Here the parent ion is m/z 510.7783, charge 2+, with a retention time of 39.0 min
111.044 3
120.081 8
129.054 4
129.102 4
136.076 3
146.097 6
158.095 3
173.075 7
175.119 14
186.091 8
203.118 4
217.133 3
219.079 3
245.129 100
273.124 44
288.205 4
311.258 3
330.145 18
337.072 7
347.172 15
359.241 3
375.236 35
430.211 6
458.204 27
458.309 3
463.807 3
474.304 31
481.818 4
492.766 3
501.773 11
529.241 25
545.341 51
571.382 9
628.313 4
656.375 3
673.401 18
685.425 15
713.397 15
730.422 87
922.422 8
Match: [Acetyl]-TFGQAVSLR
Chance of being right: 0.99
Competing matches: -
Theoretical neutral mass: 1019.5400 Da
Intensity explained: 64%
Cleavages seen: 7 of 8
Protein match: Zinc finger protein 576 (ZNF576, Q9H609)
Observed mass: 1019.542 Da
Fragment assignments: F immonium = 120.081 | y1-NH3 = 158.095 | y1 = 175.119 | b2-H2O = 273.124 | y2 = 288.205 | b3-H2O = 330.145 | y3 = 375.236 | b4-H2O = 458.204 | y4 = 474.304 | precursor-H2O²⁺ = 501.773 | b5-H2O = 529.241 | y5 = 545.341 | b6-H2O = 628.313 | y6-NH3 = 656.375 | y6 = 673.401 | y7-NH3 = 713.397 | y7 = 730.422

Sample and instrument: Origin (species): Homo sapiens. The protease used was trypsin. Frag. method: HCD.